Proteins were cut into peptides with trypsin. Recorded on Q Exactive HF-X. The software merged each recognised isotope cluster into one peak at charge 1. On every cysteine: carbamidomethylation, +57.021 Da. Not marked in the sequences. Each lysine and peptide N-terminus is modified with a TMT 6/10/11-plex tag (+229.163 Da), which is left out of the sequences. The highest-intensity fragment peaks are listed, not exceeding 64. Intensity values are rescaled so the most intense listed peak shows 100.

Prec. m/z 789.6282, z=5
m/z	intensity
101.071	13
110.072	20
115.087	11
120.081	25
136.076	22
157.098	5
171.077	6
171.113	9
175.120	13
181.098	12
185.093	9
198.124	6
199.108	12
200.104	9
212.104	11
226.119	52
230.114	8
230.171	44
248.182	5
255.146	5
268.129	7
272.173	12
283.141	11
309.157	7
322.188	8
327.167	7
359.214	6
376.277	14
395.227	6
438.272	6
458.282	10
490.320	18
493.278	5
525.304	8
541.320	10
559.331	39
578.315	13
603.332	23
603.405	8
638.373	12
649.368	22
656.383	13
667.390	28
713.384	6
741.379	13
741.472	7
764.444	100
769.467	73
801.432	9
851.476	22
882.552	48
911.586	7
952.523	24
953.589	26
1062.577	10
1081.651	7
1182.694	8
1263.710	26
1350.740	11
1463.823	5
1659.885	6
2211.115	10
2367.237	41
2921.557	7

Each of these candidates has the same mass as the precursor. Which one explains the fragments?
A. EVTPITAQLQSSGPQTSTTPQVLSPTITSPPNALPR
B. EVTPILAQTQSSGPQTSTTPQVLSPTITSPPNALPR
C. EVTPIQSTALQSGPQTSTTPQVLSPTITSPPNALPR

B, i.e. EVTPILAQTQSSGPQTSTTPQVLSPTITSPPNALPR. The b and y ions that match come to 15 for A, 18 for B and 14 for C.

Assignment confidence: very high
Explained peaks:
175.120: y1
272.173: y2
667.390: y6
764.444: y7
851.476: y8
952.523: y9
1263.710: y12
1350.740: y13
1463.823: y14
359.214: b1
458.282: b2
559.331: b3
656.383: b4
769.467: b5
882.552: b6
953.589: b7
1081.651: b8
1182.694: b9
255.146: y2-NH3
541.320: b3-H2O
638.373: b4-H2O
741.472: a5
157.098: internal SP-CO
171.113: internal TP-CO
181.098: internal TP-H2O
185.093: internal SP
198.124: internal PQ-CO
199.108: internal TP
200.104: internal AQ
212.104: internal PN
226.119: internal PQ
230.114: internal QT
283.141: internal GPQ
309.157: internal PPN
327.167: internal PQT
438.272: internal PQVL
493.278: internal PPNAL
525.304: internal PQVLS
101.071: immonium Q
230.171: intact tag